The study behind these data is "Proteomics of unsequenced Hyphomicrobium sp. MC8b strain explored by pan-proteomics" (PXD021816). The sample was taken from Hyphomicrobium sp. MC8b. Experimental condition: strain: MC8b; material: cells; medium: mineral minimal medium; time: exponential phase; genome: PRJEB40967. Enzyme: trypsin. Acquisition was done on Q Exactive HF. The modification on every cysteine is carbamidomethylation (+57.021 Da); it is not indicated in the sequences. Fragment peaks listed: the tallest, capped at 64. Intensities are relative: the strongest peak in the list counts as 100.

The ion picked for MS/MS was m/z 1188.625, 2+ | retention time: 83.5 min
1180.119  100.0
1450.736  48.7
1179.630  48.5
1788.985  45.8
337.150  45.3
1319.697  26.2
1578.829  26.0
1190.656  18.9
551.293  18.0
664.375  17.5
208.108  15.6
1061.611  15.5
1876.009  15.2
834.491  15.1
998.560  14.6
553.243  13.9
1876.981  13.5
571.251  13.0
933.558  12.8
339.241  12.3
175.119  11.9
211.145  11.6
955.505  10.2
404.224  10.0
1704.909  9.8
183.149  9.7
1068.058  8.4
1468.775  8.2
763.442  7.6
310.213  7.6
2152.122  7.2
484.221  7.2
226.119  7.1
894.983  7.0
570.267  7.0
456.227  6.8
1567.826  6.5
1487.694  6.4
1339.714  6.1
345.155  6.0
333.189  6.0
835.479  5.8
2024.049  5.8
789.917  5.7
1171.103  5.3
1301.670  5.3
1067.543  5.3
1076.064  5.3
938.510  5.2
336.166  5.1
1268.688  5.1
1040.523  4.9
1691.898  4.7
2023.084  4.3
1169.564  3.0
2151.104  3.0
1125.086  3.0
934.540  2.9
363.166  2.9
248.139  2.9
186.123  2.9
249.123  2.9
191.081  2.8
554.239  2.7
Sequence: QPQFSPLKMEEQVAVIFAGTR (high, 99%)
PTMs: none | Chemical formula: C107H170N28O31S | Explained intensity: 81% | Bond coverage: 18 of 20 | Precursor neutral mass: 2375.235 Da | Order not fixed by the main ion series: Q1-P2, G19-T20
Fragment matches: y1 at 175.119; internal-PL-CO at 183.149; b2-H2O at 208.108; internal-PL at 211.145; b2 at 226.119; y3 at 333.189; b3-H2O at 336.166; b3-NH3 at 337.150; internal-PLK at 339.241; internal-QFS-H2O at 345.155; internal-QFS at 363.166; y4 at 404.224; b4-NH3 at 484.221; y5 at 551.293; b5-H2O at 570.267; b5-NH3 at 571.251; y6 at 664.375; y7 at 763.442; y14^2 at 789.917; y8 at 834.491; y16^2 at 894.983; y9 at 933.558; y17^2 at 938.510; b9-NH3 at 1040.523; y10 at 1061.611; y19-NH3^2 at 1067.543; y19^2 at 1076.064; b10-NH3 at 1169.564; precursor-H2O^2 at 1179.630; precursor-NH3^2 at 1180.119; y11 at 1190.656; y12-H2O at 1301.670; y12 at 1319.697; y13 at 1450.736; y14 at 1578.829; y15 at 1691.898; y16 at 1788.985; y17 at 1876.009; y18 at 2023.084; y19 at 2151.104; y19 iso1 at 2152.122